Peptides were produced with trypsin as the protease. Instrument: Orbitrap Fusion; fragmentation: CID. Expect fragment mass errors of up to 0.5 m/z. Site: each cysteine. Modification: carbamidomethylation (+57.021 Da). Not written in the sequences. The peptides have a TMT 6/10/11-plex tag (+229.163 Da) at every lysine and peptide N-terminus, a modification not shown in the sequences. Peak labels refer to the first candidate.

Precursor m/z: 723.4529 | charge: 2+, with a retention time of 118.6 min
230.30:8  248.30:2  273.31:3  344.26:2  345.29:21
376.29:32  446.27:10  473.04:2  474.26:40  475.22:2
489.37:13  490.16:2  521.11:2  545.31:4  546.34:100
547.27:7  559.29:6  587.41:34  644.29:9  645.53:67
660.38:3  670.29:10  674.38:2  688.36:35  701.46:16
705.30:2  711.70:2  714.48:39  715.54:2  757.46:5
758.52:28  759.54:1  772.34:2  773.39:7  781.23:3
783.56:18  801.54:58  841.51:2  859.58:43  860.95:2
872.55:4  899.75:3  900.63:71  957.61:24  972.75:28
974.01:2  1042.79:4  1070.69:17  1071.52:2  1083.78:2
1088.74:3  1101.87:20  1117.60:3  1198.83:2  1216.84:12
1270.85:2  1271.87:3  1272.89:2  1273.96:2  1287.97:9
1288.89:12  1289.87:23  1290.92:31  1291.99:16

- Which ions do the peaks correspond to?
  376.29 [y1], 489.37 [y2], 546.34 [y3], 645.53 [y4], 758.52 [y5], 859.58 [y6], 972.75 [y7], 1101.87 [y8], 345.29 [b1], 474.26 [b2], 587.41 [b3], 688.36 [b4], 801.54 [b5], 900.63 [b6], 957.61 [b7], 1070.69 [b8], 1083.78 [y8-H2O], 670.29 [b4-H2O], 783.56 [b5-H2O], 446.27 [a2], 559.29 [a3], 660.38 [a4], 872.55 [a6], 1042.79 [a8], 714.48 [parent-H2O^2+], 475.22 [b2 isotope], 547.27 [y3 isotope], 759.54 [y5 isotope], 1071.52 [b8 isotope]

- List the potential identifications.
  - DELTLVGLK - 0.99